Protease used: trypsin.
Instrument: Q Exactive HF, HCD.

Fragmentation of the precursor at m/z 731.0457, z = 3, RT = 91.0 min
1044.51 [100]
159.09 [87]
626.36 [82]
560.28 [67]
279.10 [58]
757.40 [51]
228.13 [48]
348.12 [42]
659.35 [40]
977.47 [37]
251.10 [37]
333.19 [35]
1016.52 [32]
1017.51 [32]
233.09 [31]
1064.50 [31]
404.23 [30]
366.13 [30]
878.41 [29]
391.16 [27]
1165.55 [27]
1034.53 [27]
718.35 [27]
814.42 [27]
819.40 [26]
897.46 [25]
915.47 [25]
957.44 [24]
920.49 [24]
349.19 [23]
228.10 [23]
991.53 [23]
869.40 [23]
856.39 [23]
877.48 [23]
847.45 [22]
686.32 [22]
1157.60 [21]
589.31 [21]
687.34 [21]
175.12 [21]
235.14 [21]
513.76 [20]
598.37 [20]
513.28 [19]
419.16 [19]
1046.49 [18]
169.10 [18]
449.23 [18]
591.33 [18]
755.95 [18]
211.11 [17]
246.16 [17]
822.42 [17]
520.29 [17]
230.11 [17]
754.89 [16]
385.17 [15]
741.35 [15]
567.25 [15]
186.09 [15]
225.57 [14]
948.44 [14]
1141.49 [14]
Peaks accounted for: 349.19 y3 +AMK | 520.29 y4 +K(+43.01) | 591.33 y5 +A | 920.49 y8 +SEL | 1034.53 y9 +N | 513.28 b5 | 626.36 b6 +I | 757.40 b7 +M | 814.42 b8 +G | 915.47 b9 +T | 1044.51 b10 +E | 1157.60 b11 +L | 1016.52 y9-H2O | 1017.51 y9-NH3 | 897.46 b9-H2O | 449.23 b9-H2O 2+ | 513.76 b10-H2O 2+ | 598.37 a6 | 419.16 int. MGTE
Peptide candidates:
- RGELGIMGTELNSELAK(+43.01)AMK [90%]
Mods: carbamylation on K17
Chemical formula: C91H159N27O31S2
Calculated mass: 2190.1137 Da
Matched intensity: 33%
Bonds covered: 11 of 19